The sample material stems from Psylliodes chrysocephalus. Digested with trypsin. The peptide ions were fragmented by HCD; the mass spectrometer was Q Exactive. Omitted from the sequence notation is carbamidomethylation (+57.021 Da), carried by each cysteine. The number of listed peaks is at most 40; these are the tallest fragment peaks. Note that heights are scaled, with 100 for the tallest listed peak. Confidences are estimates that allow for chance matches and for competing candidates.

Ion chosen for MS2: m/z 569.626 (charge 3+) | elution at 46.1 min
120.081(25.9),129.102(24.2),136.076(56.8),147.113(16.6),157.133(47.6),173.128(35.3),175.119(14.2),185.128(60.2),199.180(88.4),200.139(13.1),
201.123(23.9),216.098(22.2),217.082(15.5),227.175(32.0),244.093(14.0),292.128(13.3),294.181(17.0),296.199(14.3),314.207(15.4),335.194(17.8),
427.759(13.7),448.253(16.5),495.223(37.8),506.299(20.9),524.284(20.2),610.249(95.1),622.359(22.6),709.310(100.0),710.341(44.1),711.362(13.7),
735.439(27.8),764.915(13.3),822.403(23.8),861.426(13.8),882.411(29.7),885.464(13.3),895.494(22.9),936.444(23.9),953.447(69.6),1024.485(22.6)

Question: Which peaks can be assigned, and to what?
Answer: y1 at 147.113, y3 at 335.194, y4 at 495.223, y5 at 610.249, y7 at 822.403, y8 at 936.444, b2 at 227.175, b3 at 314.207, b8 at 885.464, y1-H2O at 129.102, b3-H2O at 296.199, a2 at 199.180

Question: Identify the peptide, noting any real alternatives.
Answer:
- LISLSEQNLVDCSTK	very high
Probable co-eluting peptide: LAAGDWFTTR/2 at m/z 569.29, with y1 at 175.119, b2 at 185.128, y4 at 524.284, y7 at 882.411, y8 at 953.447, y9 at 1024.485